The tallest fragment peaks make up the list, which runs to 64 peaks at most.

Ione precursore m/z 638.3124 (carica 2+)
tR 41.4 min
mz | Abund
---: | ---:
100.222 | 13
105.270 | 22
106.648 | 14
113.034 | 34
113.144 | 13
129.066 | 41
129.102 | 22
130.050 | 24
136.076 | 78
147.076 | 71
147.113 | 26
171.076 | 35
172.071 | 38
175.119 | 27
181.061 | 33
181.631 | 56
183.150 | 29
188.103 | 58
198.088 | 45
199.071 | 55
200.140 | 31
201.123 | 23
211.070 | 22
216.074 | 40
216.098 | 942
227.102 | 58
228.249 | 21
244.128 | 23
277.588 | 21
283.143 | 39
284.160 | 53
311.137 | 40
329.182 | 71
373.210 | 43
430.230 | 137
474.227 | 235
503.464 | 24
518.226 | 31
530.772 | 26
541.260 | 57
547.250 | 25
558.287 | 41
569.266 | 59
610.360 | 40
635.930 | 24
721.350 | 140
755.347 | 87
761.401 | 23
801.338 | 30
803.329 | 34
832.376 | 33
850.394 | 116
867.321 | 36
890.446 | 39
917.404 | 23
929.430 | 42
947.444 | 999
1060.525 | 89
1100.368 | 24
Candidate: TNLPEYQGPEK [99%]
Elemental formula: C56H86N14O20; Calculated monoisotopic mass: 1274.6143 Da; Share of listed intensity explained: 73%; Bond coverage: 8 of 10; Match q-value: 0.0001
Labelled peaks: {"y1-H2O": 129.102, "imm(Y)": 136.076, "y1": 147.113, "a2": 188.103, "b2-H2O": 198.088, "b2-NH3": 199.071, "b2": 216.098, "int(PE)": 227.102, "b3": 329.182, "y3": 373.210, "y4": 430.230, "y8(2+)": 474.227, "int(PEYQ)": 518.226, "y9(2+)": 530.772, "y5-NH3": 541.260, "y5": 558.287, "y6": 721.350, "y7-H2O": 832.376, "y7": 850.394, "y8-H2O": 929.430, "y8": 947.444, "y9": 1060.525}

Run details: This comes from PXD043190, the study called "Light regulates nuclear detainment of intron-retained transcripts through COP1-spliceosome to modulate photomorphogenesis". The biological source of the sample is Arabidopsis thaliana. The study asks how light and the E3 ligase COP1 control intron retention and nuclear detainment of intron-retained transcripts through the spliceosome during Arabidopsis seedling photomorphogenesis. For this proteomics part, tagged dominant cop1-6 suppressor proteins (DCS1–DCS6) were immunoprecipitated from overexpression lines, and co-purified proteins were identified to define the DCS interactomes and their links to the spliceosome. Immunoprecipitation of tagged DCS proteins, on-bead Lys-C/trypsin digestion, StageTip cleanup; Easy-nLC 1200 with a 35 cm C18 column, 75 min gradient; Orbitrap Eclipse DDA with HCD fragmentation and ion-trap MS2. The sample: genotype: DCS1 overexpression (YFP tag); treatment: immunoprecipitation bait DCS1 (YFP tag). Enzyme: trypsin. Peptide fragmentation: HCD.